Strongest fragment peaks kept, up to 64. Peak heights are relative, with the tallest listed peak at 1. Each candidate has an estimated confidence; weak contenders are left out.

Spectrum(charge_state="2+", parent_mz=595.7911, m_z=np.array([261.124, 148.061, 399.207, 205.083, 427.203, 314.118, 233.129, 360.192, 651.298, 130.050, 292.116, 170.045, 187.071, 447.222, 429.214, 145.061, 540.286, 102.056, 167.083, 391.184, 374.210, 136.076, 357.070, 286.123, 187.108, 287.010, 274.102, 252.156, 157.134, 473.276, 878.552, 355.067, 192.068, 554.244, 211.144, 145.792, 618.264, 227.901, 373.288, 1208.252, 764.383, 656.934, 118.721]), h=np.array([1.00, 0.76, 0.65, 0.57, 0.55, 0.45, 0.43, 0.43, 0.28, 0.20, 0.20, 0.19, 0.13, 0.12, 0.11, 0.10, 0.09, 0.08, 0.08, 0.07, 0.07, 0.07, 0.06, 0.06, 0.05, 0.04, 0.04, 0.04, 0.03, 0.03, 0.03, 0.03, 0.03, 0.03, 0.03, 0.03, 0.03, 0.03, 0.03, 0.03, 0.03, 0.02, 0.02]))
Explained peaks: int. PY 261.124; y1 148.061; a4 399.207; y2 205.083; b4 427.203; b3 314.118; int. PY-28 233.129; int. PYV 360.192; y6 651.298; y1-18 130.050; y3 292.116; y2-18 187.071; int. PYVS 447.222; int. SG 145.061; b5 540.286; imm(E) 102.056; y4 391.184; int. LPY 374.210; imm(Y) 136.076; a3 286.123; int. VS 187.108; y3-18 274.102; int. LPYV 473.276; y5 554.244; int. LP 211.144; y7 764.383
Possible identities:
- (-17.03)-QMALLPYVSGE - 0.99
Formula: C54H83N11O17S
Error: -1.1 ppm
Matched intensity: 89%
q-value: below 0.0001
From protein: Small ribosomal subunit protein bS18 (rpsR, P21475)
Residues: 69-79

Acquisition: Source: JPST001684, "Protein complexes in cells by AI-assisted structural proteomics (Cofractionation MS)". This sample is of Bacillus subtilis subsp. subtilis str. 168 origin. The sample: strain: 168. Peptides were generated by digestion with trypsin. Measured on Q Exactive.